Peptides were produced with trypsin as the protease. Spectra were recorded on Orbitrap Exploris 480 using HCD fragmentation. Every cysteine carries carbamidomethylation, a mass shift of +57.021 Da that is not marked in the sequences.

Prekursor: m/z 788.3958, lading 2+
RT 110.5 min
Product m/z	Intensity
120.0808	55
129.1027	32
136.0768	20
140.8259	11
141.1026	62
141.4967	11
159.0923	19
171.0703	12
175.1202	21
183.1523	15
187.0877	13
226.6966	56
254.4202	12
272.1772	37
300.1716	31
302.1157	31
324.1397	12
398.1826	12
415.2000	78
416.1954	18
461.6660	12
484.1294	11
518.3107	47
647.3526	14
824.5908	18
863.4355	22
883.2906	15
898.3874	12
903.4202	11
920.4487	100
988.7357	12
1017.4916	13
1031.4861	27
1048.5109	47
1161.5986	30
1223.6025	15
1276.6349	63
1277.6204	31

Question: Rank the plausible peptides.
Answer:
- IWDLQGSEEPVFR	99%

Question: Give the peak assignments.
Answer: 120.0808 = imm(F), 159.0923 = imm(W), 175.1202 = y1, 272.1772 = a2, 300.1716 = b2, 302.1157 = internal WD, 415.2000 = b3, 518.3107 = y4, 647.3526 = y5, 863.4355 = y7, 903.4202 = y8-NH3, 920.4487 = y8, 1031.4861 = y9-NH3, 1048.5109 = y9, 1161.5986 = y10, 1276.6349 = y11

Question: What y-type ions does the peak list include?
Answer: y1, y4, y5, y7, y8, y9, y10 and y11.

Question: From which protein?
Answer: WD repeat-containing protein 74 (WDR74, Q6RFH5), residues 157 to 169.